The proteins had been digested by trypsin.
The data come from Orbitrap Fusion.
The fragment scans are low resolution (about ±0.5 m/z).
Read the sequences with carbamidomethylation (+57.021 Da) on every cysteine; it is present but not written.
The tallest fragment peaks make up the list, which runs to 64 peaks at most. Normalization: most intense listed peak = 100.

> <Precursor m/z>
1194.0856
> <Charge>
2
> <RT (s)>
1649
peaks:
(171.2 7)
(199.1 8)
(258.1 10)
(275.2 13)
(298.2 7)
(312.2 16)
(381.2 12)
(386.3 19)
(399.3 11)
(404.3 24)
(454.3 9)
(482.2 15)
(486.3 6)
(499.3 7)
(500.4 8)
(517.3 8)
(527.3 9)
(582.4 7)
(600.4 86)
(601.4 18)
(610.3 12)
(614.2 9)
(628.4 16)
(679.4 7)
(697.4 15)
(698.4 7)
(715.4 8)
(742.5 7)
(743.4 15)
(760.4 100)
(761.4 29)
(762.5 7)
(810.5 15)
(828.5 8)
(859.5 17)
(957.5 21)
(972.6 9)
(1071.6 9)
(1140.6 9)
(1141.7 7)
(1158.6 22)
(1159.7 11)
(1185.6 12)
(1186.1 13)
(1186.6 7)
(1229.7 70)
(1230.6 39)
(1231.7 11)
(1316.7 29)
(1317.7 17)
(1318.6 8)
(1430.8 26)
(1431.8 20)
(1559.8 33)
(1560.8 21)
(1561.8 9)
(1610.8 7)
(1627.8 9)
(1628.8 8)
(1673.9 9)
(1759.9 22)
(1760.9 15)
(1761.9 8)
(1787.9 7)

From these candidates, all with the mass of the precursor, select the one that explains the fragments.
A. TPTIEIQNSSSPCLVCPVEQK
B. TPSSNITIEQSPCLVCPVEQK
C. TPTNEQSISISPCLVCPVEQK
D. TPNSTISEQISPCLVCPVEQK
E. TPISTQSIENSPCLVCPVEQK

TPISTQSIENSPCLVCPVEQK, choice E. The b and y ion matches total 13 for A, 13 for B, 14 for C, 15 for D and 23 for E.

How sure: 0.99
Assigned peaks:
- 760.4: y6
- 600.4: y5
- 1229.7: y10
- 1230.6: y10 13C
- 1559.8: y13
- 761.4: y6 13C
- 1316.7: y11
- 1430.8: y12
- 404.3: y3
- 1759.9: y15
- 1158.6: b11
- 1560.8: y13 13C
- 957.5: b9
- 1431.8: y12 13C
- 386.3: y3-H2O
- 601.4: y5 13C
- 859.5: y7
- 1317.7: y11 13C
- 312.2: b3
- 628.4: b6
- 1760.9: y15 13C
- 743.4: y6-NH3
- 697.4: b7-H2O
- 482.2: b5-H2O
- 810.5: b8-H2O
- 275.2: y2
- 610.3: b6-H2O
- 381.2: b4-H2O
- 1159.7: b11 13C
- 399.3: b4
- 258.1: y2-NH3
- 972.6: y8
- 1071.6: b10
- 1140.6: b11-H2O
- 1627.8: b15
- 828.5: b8
- 1628.8: b15 13C
- 715.4: b7
- 199.1: b2
- 500.4: b5
- 1610.8: b15-NH3
- 582.4: y5-H2O
- 171.2: a2
- 742.5: y6-H2O
- 1787.9: b16
- 486.3: y4-NH3